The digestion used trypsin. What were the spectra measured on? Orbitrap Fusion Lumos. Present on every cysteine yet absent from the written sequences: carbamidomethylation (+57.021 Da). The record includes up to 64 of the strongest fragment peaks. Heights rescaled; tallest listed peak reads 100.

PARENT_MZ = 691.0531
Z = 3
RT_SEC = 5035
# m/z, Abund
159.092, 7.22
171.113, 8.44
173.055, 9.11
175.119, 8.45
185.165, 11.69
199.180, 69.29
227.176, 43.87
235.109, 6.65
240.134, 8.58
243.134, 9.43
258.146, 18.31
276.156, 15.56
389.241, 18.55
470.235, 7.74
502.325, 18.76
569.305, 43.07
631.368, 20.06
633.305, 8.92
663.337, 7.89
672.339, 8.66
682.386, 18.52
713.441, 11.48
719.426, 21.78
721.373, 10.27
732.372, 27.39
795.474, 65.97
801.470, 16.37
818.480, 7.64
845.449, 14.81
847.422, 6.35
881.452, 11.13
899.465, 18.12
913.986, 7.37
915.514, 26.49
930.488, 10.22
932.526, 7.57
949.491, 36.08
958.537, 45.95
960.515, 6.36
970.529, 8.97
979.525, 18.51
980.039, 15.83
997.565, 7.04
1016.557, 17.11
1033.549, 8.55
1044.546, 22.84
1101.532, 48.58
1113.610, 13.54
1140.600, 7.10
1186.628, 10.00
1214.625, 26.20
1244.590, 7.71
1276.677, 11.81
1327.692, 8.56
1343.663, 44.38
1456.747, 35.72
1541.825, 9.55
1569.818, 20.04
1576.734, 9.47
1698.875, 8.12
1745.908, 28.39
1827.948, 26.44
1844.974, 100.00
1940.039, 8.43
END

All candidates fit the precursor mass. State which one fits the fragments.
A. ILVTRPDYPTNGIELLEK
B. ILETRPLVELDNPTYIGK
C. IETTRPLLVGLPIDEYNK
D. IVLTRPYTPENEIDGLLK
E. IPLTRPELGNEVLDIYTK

Choice A, ILVTRPDYPTNGIELLEK. A count of matched b and y ions gives 17 for A, 3 for B, 2 for C, 3 for D and 1 for E.

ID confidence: near certain, 99%
Matched peaks:
171.113 → internal GI
199.180 → a2
227.176 → b2
243.134 → internal IE
258.146 → y2-H2O
276.156 → y2
389.241 → y3
470.235 → internal TRPD
502.325 → y4
631.368 → y5
795.474 → b7
801.470 → y7
913.986 → y16-H2O++
915.514 → y8
958.537 → b8
970.529 → y17-H2O++
979.525 → y17++
1016.557 → y9
1113.610 → y10
1276.677 → y11
1327.692 → b12
1541.825 → a14
1569.818 → b14
1745.908 → y15
1827.948 → y16-NH3
1844.974 → y16
1940.039 → y17-H2O